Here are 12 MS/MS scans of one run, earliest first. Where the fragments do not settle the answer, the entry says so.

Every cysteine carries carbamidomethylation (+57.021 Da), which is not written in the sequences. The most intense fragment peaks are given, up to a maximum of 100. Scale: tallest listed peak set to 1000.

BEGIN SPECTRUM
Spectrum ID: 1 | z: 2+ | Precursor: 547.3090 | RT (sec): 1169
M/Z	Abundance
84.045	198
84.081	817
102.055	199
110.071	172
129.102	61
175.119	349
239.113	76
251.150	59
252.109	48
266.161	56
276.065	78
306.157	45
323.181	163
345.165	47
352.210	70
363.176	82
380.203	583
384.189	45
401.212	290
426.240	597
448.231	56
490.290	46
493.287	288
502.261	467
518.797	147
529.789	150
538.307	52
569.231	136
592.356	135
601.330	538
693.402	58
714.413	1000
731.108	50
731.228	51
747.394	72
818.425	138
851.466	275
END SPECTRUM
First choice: K[+114.0429]HLVTPER
Match confidence: secure
Runners-up: nothing close
Calculated monoisotopic mass: 1092.6040 Da; Precursor error: -0.5 ppm; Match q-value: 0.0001; Protein match: Cis-aconitate decarboxylase (Acod1, P54987); Observed mass: 1092.603 Da
Interpreted peaks: 714.413 is y6; 426.240 is y7 2+; 380.203 is b2; 601.330 is y5; 502.261 is y4; 175.119 is y1; 401.212 is y3; 493.287 is b3; 851.466 is y7; 102.055 is imm(E); 84.045 is imm(E-H2O); 110.071 is imm(H); 592.356 is b4; 363.176 is b2-NH3; 352.210 is a2; 251.150 is internal HL; 693.402 is b5; 538.307 is parent-H2O 2+; 384.189 is y3-NH3

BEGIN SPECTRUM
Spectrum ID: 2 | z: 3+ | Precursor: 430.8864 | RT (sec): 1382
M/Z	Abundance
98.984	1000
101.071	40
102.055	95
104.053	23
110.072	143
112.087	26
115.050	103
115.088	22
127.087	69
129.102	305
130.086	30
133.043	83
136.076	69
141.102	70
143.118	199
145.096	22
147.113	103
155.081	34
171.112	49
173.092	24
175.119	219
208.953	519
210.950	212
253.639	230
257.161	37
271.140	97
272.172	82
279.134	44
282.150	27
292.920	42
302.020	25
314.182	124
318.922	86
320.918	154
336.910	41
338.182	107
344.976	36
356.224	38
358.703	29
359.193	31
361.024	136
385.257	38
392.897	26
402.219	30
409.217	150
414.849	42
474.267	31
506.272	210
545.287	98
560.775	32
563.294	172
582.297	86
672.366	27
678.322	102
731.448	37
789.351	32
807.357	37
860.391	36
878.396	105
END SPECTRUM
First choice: VAK[+114.0429]AEDGPAYR
Match confidence: secure
Runners-up: nothing close
Calculated monoisotopic mass: 1289.6364 Da; Precursor error: +0.7 ppm; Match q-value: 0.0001; Protein match: DNA polymerase epsilon catalytic subunit A (Pole, Q9WVF7); Observed mass: 1289.637 Da
Interpreted peaks: 253.639 is y4 2+; 175.119 is y1; 506.272 is y4; 143.118 is a2; 563.294 is y5; 409.217 is y3; 338.182 is y2; 878.396 is y8; 678.322 is y6; 102.055 is imm(E); 136.076 is imm(Y); 171.112 is b2; 385.257 is a3; 807.357 is y7; 860.391 is y8-H2O; 789.351 is y7-H2O; 560.775 is y9 2+; 282.150 is y5 2+; 112.087 is imm(R-NH3)

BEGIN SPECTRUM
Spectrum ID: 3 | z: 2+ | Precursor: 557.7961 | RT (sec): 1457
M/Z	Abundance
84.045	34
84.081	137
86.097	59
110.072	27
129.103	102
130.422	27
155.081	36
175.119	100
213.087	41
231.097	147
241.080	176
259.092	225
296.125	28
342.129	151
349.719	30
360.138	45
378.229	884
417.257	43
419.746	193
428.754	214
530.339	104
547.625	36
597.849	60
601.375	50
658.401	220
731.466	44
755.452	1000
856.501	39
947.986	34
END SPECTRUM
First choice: EETPGALK[+114.0429]R
Match confidence: secure
Runners-up: nothing close
Calculated monoisotopic mass: 1113.5778 Da; Precursor error: -0.2 ppm; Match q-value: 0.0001; Protein match: Rab3 GTPase-activating protein non-catalytic subunit (Rab3gap2, Q8BMG7); Observed mass: 1113.578 Da
Interpreted peaks: 755.452 is y6; 378.229 is y6 2+; 259.092 is b2; 658.401 is y5; 428.754 is y7 2+; 419.746 is y7-H2O 2+; 241.080 is b2-H2O; 342.129 is b3-H2O; 231.097 is a2; 530.339 is y3; 175.119 is y1; 86.097 is imm(L/I); 601.375 is y4; 360.138 is b3; 417.257 is y2; 856.501 is y7; 155.081 is internal PG; 84.045 is imm(E-H2O)

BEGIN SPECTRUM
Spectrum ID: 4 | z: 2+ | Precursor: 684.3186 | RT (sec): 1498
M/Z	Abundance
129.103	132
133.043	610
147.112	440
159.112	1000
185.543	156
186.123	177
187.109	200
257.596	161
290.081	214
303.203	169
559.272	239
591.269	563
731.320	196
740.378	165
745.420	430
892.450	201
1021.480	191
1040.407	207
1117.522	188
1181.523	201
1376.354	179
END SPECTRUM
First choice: SVCEM[+15.9949]AEK[+114.0429]GVK
Match confidence: secure
Runners-up: nothing close
Calculated monoisotopic mass: 1366.6221 Da; Precursor error: +0.4 ppm; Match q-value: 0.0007; Protein match: Perilipin-2 (Plin2, P43883); Observed mass: 1366.623 Da
Interpreted peaks: 159.112 is a2; 133.043 is imm(C(cam)); 591.269 is y9 2+; 147.112 is y1; 745.420 is y6; 290.081 is internal CE; 892.450 is y7; 1181.523 is y9; 187.109 is b2; 1021.480 is y8; 1117.522 is y9-CH4SO; 303.203 is y3; 129.103 is y1-H2O

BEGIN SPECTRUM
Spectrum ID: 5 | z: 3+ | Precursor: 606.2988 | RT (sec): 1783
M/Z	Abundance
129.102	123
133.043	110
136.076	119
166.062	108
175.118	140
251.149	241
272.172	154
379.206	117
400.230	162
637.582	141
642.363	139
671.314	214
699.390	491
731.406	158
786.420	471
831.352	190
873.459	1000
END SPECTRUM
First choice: LHQEYCLSSGK[+114.0429]QPR
Match confidence: secure
Runners-up: nothing close
Calculated monoisotopic mass: 1815.8686 Da; Precursor error: +3.3 ppm; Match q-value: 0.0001; Protein match: Holliday junction recognition protein (Hjurp, Q6PG16); Observed mass: 1815.875 Da
Interpreted peaks: 873.459 is y7; 699.390 is y5; 786.420 is y6; 251.149 is b2; 671.314 is b5; 831.352 is b6; 400.230 is y3; 272.172 is y2; 175.118 is y1; 642.363 is y4; 136.076 is imm(Y); 379.206 is b3; 133.043 is imm(C(cam))

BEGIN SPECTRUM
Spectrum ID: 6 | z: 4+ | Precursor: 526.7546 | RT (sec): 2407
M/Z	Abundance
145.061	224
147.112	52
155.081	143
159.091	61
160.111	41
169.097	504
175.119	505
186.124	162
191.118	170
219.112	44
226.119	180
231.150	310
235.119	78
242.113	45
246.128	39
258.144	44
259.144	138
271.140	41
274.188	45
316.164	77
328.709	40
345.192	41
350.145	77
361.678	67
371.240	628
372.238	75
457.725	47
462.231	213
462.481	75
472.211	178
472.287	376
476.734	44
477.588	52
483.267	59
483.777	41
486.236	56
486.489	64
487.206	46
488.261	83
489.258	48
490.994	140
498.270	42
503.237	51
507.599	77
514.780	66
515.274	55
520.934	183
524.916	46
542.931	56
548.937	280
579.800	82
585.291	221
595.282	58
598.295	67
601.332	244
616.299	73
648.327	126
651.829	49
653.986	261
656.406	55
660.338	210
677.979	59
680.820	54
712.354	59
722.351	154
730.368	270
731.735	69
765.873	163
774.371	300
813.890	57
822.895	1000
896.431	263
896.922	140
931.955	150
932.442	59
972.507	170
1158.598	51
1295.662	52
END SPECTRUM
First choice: SGPAFPHDHWK[+114.0429]EETPVR
Match confidence: secure
Runners-up: nothing close
Calculated monoisotopic mass: 2102.9922 Da; Precursor error: -1.4 ppm; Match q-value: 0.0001; Protein match: HMG box-containing protein 1 (Hbp1, Q8R316); Observed mass: 2102.989 Da
Interpreted peaks: 822.895 is y12 2+; 371.240 is y3; 175.119 is y1; 169.097 is internal PA; 472.287 is y4; 774.371 is y11 2+; 548.937 is y12 3+; 730.368 is y6; 896.431 is y13 2+; 653.986 is y15 3+; 601.332 is y5; 145.061 is b2; 226.119 is internal GPA; 191.118 is internal AF-CO; 972.507 is y7; 186.124 is y3 2+; 931.955 is y14 2+; 155.081 is internal GP; 648.327 is y9 2+; 579.800 is y8 2+; 235.119 is internal PH; 316.164 is internal PAF; 350.145 is internal PHD; 159.091 is imm(W); 712.354 is y6-H2O; 813.890 is y12-H2O 2+; 1295.662 is y9; 1158.598 is y8; 487.206 is internal PHDH; 274.188 is y2; 242.113 is b3; 219.112 is internal AF

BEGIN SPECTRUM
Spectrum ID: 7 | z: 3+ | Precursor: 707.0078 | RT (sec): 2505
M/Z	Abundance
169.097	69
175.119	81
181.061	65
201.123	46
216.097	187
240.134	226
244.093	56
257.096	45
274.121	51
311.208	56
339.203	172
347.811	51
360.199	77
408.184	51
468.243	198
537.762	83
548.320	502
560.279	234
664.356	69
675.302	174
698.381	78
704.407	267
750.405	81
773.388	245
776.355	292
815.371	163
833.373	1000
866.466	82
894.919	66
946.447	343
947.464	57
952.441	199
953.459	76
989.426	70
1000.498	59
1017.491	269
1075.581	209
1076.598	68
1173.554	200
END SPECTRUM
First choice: LCK[+114.0429]TEQDLALGTDAEGQR
Match confidence: secure
Runners-up: nothing close
Calculated monoisotopic mass: 2118.0011 Da; Precursor error: +0.2 ppm; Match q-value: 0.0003; Protein match: Syntaxin-binding protein 3 (Stxbp3, Q60770); Observed mass: 2118.002 Da
Interpreted peaks: 833.373 is y8; 946.447 is y9; 776.355 is y7; 1017.491 is y10; 560.279 is y5; 1173.554 is b9; 216.097 is internal QD-CO; 675.302 is y6; 815.371 is y8-H2O; 175.119 is y1; 360.199 is y3; 989.426 is b7; 244.093 is internal QD; 274.121 is b2; 408.184 is y8-H2O 2+

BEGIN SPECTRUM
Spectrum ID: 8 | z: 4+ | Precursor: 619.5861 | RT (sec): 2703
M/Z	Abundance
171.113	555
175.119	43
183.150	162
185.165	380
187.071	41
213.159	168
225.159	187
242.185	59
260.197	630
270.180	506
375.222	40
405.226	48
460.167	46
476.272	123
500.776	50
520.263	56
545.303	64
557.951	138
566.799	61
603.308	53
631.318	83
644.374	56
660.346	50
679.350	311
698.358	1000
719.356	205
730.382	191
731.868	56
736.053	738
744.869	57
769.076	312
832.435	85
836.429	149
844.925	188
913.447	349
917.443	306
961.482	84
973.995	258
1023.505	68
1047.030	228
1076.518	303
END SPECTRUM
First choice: GLVLGPIHK[+114.0429]NQKDEINETDLK
Match confidence: favoured
Runners-up: GLVLGPIHKNQK[+114.0429]DEINETDLK (outside chance)
Positional isomers that this scan does not fully resolve.
Protein match: Amino acid transporter heavy chain SLC3A2 (Slc3a2, P10852); Observed mass: 2474.315 Da
Interpreted peaks (first sequence): 698.358 is y17 3+; 736.053 is y18 3+; 260.197 is y2; 171.113 is b2; 270.180 is b3; 185.165 is internal LV-CO; 913.447 is y14 2+; 769.076 is y19 3+; 679.350 is y16 3+; 1076.518 is y9; 1047.030 is y17 2+; 719.356 is y6; 844.925 is y13 2+; 213.159 is internal LV; 476.272 is y4; 832.435 is y7; 961.482 is y8; 242.185 is a3; 405.226 is internal GPIH; 460.167 is internal NETD; 375.222 is y3

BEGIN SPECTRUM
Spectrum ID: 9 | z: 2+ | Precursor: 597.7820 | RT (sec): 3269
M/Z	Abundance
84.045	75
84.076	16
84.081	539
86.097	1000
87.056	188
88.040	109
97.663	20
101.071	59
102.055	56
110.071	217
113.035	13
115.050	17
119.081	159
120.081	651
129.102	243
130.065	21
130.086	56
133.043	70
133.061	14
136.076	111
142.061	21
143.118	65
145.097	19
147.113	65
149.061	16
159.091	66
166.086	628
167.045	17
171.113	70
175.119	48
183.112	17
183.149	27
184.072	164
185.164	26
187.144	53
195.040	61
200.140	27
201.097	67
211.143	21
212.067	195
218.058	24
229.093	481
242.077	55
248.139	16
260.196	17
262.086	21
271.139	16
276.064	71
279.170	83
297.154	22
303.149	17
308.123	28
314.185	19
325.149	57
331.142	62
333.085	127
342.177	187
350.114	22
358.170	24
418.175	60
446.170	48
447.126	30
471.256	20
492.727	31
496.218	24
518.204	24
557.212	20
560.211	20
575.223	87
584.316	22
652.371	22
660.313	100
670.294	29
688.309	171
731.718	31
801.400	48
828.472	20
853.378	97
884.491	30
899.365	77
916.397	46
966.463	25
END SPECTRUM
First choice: NNLK[+114.0429]DCGLF
Match confidence: secure
Runners-up: nothing close
Calculated monoisotopic mass: 1193.5499 Da; Precursor error: -0.4 ppm; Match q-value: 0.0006; Observed mass: 1193.549 Da
Interpreted peaks: 86.097 is imm(L/I); 120.081 is imm(F); 166.086 is y1; 229.093 is b2; 212.067 is b2-NH3; 87.056 is a1; 342.177 is b3; 333.085 is internal DCG; 88.040 is imm(D); 853.378 is y6; 575.223 is internal K[+114.0429]DCG; 279.170 is y2; 899.365 is b7-NH3; 276.064 is internal DC; 171.113 is internal GL; 133.043 is imm(C(cam)); 201.097 is a2; 143.118 is internal GL-CO; 331.142 is internal CGL; 325.149 is b3-NH3; 446.170 is internal DCGL; 916.397 is b7; 966.463 is y7; 496.218 is y4; 518.204 is internal K[+114.0429]DC; 218.058 is internal CG; 358.170 is internal K[+114.0429]D; 584.316 is b4; 471.256 is internal LK[+114.0429]D; 314.185 is a3

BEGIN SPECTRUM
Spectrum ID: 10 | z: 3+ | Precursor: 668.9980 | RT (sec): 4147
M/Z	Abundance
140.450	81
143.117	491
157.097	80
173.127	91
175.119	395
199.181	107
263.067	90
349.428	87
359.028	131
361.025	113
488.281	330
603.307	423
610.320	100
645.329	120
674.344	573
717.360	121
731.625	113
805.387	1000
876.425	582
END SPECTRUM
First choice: GLIDM[+15.9949]VK[+114.0429]NQAMADALER
Match confidence: probable
Runners-up: nothing close
Calculated monoisotopic mass: 2003.9768 Da; Precursor error: -2.3 ppm; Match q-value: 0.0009; Protein match: Phospholipid-transporting ATPase ABCA1 (Abca1, P41233); Observed mass: 2003.972 Da
Interpreted peaks: 805.387 is y7; 876.425 is y8; 674.344 is y6; 143.117 is a2; 603.307 is y5; 175.119 is y1; 488.281 is y4; 645.329 is b6; 263.067 is internal DM[+15.9949]

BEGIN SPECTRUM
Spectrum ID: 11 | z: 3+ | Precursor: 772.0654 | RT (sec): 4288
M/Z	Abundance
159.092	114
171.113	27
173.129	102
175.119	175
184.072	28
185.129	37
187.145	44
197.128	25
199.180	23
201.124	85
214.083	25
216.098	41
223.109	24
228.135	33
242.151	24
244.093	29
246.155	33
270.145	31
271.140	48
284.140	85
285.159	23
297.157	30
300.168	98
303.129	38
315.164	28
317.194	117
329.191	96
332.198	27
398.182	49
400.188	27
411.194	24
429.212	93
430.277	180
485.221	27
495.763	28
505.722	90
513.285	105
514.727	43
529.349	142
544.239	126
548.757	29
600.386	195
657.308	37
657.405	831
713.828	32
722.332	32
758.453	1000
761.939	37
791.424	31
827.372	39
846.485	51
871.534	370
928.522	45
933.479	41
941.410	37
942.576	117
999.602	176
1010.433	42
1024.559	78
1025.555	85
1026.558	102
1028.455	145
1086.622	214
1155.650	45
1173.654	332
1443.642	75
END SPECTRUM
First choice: GK[+114.0429]EDPWNSISSGALTGAVLAAR
Match confidence: secure
Runners-up: nothing close
Calculated monoisotopic mass: 2313.1713 Da; Precursor error: +1.3 ppm; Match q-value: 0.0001; Protein match: Mitochondrial import inner membrane translocase subunit Tim17-B (Timm17b, Q9Z0V7); Observed mass: 2313.174 Da
Interpreted peaks: 758.453 is y8; 657.405 is y7; 871.534 is y9; 1173.654 is y13; 1086.622 is y12; 600.386 is y6; 430.277 is y4; 999.602 is y11; 175.119 is y1; 1028.455 is b8; 529.349 is y5; 544.239 is b4; 942.576 is y10; 317.194 is y3; 159.092 is imm(W); 173.129 is internal SI-CO; 300.168 is b2; 429.212 is b3; 505.722 is b8-H2O 2+; 201.124 is internal SI; 284.140 is internal PW; 1443.642 is b13; 398.182 is internal PWN; 1155.650 is y13-H2O; 514.727 is b8 2+; 1010.433 is b8-H2O; 216.098 is internal SGA; 827.372 is b6; 303.129 is internal SSGA; 941.410 is b7; 185.129 is internal AL; 246.155 is y2; 228.135 is internal GAV; 722.332 is b13 2+; 713.828 is b13-NH3 2+; 171.113 is internal AV; 411.194 is b3-H2O; 242.151 is internal GAL

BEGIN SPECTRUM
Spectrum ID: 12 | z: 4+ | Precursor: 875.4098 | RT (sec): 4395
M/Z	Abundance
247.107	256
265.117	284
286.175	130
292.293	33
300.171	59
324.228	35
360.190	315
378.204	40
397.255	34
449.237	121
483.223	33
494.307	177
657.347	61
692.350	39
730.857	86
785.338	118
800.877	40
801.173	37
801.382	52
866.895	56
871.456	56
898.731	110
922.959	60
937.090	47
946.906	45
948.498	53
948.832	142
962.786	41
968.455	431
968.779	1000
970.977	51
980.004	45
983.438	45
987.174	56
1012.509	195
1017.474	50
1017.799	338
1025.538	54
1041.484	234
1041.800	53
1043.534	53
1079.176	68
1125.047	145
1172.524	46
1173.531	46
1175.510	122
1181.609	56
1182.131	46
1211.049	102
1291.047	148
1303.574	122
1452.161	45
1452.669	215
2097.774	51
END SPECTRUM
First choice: YTIAFPLICAHFVHCVHEMCPEEYPHLK
Match confidence: probable
Runners-up: nothing close
Calculated monoisotopic mass: 3497.6182 Da; Precursor error: -2.3 ppm; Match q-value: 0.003; Protein match: Nck-associated protein 1-like (Nckap1l, Q8K1X4); Observed mass: 3497.610 Da
Interpreted peaks: 968.455 is y23 3+; 360.190 is b3-H2O; 265.117 is b2; 247.107 is b2-H2O; 1012.509 is y8; 494.307 is y4; 286.175 is internal TIA; 1303.574 is y10; 449.237 is b4; 785.338 is y12 2+; 1017.474 is y24 3+; 1173.531 is y9 iso1; 1172.524 is y9; 983.438 is y15 2+; 1452.161 is y23 2+; 378.204 is b3; 692.350 is internal PLICAH; 324.228 is internal PLI; 397.255 is y3

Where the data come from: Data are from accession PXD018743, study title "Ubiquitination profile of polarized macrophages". Source organism: Mus musculus. The study profiles protein ubiquitination in mouse macrophages polarized by different stimuli. Macrophages treated with PBS (control), LPS (pro-inflammatory) or IL-4 (alternative stimulation) were subjected to ubiquitin-remnant (K-ε-GG) peptide enrichment and label-free LC-MS/MS, one run per condition. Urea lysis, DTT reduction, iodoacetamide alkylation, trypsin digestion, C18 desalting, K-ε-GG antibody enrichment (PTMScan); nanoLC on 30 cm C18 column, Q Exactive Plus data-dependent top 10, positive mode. Digestion protease: trypsin. Fragmentation mode: HCD.